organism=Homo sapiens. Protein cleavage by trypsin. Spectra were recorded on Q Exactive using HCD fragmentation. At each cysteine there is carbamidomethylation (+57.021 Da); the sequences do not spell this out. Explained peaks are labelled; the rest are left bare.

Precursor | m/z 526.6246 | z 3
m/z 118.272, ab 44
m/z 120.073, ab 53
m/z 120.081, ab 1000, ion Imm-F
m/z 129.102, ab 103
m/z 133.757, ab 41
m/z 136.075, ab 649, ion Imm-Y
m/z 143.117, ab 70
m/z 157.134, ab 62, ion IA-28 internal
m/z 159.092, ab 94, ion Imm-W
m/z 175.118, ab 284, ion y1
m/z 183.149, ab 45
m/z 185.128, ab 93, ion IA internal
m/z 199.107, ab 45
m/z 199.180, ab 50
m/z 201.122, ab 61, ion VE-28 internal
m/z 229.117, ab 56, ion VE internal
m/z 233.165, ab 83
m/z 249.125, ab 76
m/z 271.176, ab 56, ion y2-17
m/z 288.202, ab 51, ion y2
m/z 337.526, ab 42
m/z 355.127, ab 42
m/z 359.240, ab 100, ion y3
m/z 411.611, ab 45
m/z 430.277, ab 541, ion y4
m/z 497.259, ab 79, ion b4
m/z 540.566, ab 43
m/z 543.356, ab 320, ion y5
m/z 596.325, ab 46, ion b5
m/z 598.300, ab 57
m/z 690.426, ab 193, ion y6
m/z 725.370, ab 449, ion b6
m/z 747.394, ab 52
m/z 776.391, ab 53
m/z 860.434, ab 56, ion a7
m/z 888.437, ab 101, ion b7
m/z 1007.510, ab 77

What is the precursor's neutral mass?
Evaluating 3 × (m/z − 1.00728) gives 1576.852 Da.

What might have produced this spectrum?
RPGWVEYFIAALR 0.99